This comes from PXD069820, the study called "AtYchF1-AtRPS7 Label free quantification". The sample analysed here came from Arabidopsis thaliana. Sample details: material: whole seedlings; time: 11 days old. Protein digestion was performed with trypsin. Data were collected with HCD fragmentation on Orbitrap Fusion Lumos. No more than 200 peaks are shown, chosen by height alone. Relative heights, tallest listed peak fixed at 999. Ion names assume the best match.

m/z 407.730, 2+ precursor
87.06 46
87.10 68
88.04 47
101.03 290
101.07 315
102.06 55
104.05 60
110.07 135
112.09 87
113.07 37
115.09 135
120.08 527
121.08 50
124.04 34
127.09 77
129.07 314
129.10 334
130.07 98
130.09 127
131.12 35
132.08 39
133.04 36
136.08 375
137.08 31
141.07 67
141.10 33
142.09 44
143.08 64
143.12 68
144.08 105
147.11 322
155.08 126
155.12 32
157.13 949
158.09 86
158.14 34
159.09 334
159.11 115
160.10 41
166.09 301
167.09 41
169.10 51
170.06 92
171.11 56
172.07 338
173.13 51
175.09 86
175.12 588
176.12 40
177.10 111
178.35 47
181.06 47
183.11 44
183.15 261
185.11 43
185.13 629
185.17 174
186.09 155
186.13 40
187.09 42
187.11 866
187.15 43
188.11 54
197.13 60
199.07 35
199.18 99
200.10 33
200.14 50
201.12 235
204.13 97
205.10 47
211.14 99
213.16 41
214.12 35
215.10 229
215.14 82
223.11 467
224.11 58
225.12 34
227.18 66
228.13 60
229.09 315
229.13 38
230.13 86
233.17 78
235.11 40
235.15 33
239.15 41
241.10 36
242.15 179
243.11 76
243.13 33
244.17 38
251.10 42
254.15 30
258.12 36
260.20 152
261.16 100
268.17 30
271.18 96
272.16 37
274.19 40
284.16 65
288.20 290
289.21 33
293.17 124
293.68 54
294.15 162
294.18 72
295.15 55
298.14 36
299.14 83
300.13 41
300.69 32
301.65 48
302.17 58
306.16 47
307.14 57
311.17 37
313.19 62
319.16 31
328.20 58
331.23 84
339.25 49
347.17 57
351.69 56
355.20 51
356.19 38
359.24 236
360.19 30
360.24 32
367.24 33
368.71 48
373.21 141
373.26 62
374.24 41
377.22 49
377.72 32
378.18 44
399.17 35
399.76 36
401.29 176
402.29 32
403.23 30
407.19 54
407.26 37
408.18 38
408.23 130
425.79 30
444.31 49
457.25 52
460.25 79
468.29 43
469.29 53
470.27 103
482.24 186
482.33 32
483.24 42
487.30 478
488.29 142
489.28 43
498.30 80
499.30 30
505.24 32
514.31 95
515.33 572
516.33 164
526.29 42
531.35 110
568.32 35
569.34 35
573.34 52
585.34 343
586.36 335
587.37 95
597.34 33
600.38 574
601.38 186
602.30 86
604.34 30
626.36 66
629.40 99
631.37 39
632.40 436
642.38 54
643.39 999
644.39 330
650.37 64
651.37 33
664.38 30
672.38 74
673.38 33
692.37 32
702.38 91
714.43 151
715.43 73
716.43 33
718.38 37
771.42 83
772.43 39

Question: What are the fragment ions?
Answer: [(87.06, "imm. N"), (101.03, "b1"), (112.09, "imm. R-NH3"), (144.08, "a2"), (158.09, "y1-NH3"), (172.07, "b2"), (175.12, "y1"), (176.12, "y1 13C"), (200.10, "int. AGA"), (229.09, "b3"), (243.11, "int. GAN"), (271.18, "y2-NH3"), (288.20, "y2"), (289.21, "y2 13C"), (300.13, "b4"), (356.19, "int. GANI"), (401.29, "y3"), (402.29, "y3 13C"), (498.30, "y4-NH3"), (515.33, "y4"), (516.33, "y4 13C"), (569.34, "y5-NH3"), (586.36, "y5"), (587.37, "y5 13C"), (626.36, "y6-NH3"), (643.39, "y6"), (644.39, "y6 13C"), (714.43, "y7"), (715.43, "y7 13C"), (716.43, "y7 13C2")]

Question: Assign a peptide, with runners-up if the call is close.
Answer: (carb)-GAGANILR (strong)

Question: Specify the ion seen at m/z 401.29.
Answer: The peak at m/z 401.29 is the ion y3, which here means the last 3 residues (ILR), charge 1+.

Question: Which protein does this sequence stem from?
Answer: ADP,ATP carrier protein 2, mitochondrial (AAC2, P40941), residues 350 to 357 (other genes whose proteins hold it: 4).

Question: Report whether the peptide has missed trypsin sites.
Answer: No missed sites.